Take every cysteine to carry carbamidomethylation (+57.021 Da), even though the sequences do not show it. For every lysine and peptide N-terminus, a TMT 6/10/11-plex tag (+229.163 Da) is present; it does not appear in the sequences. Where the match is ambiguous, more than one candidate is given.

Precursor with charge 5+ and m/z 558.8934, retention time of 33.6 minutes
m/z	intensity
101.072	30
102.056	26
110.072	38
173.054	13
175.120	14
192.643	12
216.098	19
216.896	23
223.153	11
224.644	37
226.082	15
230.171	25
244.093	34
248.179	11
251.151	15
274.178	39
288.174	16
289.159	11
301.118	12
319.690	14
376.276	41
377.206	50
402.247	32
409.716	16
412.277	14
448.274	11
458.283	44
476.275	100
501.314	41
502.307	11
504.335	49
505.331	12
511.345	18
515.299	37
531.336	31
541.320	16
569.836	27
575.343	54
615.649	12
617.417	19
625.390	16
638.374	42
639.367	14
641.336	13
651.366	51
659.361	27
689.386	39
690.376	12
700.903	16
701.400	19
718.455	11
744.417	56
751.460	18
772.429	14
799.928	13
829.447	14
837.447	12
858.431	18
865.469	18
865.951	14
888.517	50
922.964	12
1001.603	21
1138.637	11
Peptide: M[Oxidation]VVNEGADGGQSVYHIHLHVLGGR [very strong]
Modified residues: oxidation on M1
Molecular formula: C118[13C]4H193N36[15N]O36S
Calculated monoisotopic mass: 2789.4234 Da
Error: +2.6 ppm
Explained intensity: 63%
Bond coverage: 18 of 23
Species: Rattus norvegicus
Observed mass: 2789.431 Da
Marked peaks: 101.07 (imm. Q), 102.06 (imm. E), 110.07 (imm. H), 173.05 (internal DG), 175.12 (y(1)), 216.10 (internal QS), 223.15 (internal HI-CO), 226.08 (internal NE-H2O), 230.17 (cleaved tag), 244.09 (internal NE), 251.15 (internal HI), 289.16 (y(3)), 319.69 (y(6)^2+), 377.21 (b(1)), 402.25 (y(4)), 412.28 (b(2)-CH4SO), 476.28 (b(2)), 501.31 (y(5)), 511.35 (b(3)-CH4SO), 569.84 (y(10)^2+), 575.34 (b(3)), 615.65 (y(17)^3+), 625.39 (b(4)-CH4SO), 638.37 (y(6)), 651.37 (y(11)^2+), 689.39 (b(4)), 700.90 (y(12)^2+), 701.40 (y(12)^2+ 13C), 744.42 (y(13)^2+), 751.46 (y(7)), 799.93 (y(14)-NH3^2+), 858.43 (b(6)-NH3), 865.47 (y(16)^2+), 888.52 (y(8)), 1001.60 (y(9))

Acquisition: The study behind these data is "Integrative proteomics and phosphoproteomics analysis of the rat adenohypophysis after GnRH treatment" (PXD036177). The sample material stems from Rattus norvegicus. Experimental condition: material: adenohypophysis; multiplexed conditions: negative control and GnRH (gonadorelin) treated. The protein sample was treated with trypsin for digestion. MS instrument: Q Exactive HF | fragmentation: HCD.